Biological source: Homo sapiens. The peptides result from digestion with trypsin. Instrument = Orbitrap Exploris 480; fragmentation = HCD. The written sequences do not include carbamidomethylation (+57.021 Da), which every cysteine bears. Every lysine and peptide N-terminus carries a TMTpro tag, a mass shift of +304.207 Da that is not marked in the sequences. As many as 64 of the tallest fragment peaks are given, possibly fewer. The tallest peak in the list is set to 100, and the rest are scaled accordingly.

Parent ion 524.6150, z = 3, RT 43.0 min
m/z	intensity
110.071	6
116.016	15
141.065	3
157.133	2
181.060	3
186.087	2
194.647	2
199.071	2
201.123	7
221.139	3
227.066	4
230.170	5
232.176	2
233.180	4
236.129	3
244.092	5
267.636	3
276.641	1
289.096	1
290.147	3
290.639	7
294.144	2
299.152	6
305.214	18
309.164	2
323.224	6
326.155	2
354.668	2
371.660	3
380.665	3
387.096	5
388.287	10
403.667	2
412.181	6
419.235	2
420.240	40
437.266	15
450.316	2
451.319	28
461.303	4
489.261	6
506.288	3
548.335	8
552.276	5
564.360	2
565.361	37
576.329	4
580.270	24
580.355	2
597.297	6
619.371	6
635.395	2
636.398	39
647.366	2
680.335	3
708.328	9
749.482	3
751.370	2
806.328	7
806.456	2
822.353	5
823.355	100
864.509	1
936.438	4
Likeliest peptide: DCQDIANK
P(correct): 99%
Modifications: only the fixed ones
Calculated monoisotopic mass: 1570.8270 Da
Cleavages seen: 7 of 7
Protein's organism: Homo sapiens
Order not fixed by the main ion series: none
Explained peaks: 451.319 [y1+], 565.361 [y2+], 636.398 [y3+], 749.482 [y4+], 864.509 [y5+], 420.240 [b1+], 580.270 [b2+], 708.328 [b3+], 823.355 [b4+], 936.438 [b5+], 548.335 [y2-NH3+], 619.371 [y3-NH3+], 806.328 [b4-NH3+], 552.276 [a2+], 680.335 [a3+], 186.087 [AN internal], 244.092 [QD internal], 289.096 [CQ internal], 305.214 [whole tag]